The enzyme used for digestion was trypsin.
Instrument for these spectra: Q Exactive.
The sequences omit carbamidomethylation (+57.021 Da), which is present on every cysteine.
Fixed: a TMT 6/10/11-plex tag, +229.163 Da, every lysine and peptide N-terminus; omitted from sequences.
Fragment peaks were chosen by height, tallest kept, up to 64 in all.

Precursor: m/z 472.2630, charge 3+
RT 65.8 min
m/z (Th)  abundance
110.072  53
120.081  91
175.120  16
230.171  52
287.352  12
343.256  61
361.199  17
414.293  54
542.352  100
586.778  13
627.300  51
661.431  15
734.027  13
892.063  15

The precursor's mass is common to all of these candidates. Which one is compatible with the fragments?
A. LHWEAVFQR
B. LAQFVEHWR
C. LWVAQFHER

Candidate B: LAQFVEHWR.

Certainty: near certain, 99%
Explained peaks: 110.072 immonium H, 120.081 immonium F, 175.120 y1, 230.171 intact tag, 343.256 b1, 361.199 y2, 414.293 b2, 542.352 b3, 627.300 y4